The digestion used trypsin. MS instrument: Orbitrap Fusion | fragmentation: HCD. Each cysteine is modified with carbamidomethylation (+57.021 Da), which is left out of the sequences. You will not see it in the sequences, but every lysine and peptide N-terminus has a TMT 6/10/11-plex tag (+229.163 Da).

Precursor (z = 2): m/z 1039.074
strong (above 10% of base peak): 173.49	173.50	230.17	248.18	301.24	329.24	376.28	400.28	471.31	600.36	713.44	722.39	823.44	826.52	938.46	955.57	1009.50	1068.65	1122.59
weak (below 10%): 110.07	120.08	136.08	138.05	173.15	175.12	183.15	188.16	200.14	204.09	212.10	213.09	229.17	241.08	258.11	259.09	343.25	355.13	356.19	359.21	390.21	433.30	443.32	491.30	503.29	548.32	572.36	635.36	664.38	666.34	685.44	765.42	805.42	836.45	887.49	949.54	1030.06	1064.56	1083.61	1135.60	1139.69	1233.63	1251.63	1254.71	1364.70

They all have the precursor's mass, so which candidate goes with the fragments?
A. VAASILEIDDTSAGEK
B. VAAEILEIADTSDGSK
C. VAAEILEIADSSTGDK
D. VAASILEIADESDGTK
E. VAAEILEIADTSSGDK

E; VAAEILEIADTSSGDK. b and y ion matches: 4 for A, 19 for B, 19 for C, 4 for D and 21 for E.

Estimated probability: 0.99
Matched peaks: whole tag = 230.17, y_1 = 376.28, b_4 = 600.36, b_7 = 955.57, b_5 = 713.44, b_1 = 329.24, y_6 = 823.44, y_8 = 1009.50, b_2 = 400.28, b_3 = 471.31, b_6 = 826.52, a_1 = 301.24, y_7 = 938.46, y_9 = 1122.59, y_5 = 722.39, b_8 = 1068.65, y_4 = 635.36, y_11 = 1364.70, y_10 = 1251.63, precursor-H2O^2 = 1030.06, a_5 = 685.44, b_10 = 1254.71, a_4 = 572.36, y_2 = 491.30, y_3 = 548.32, b_9 = 1139.69, a_3 = 443.32, y_6-H2O = 805.42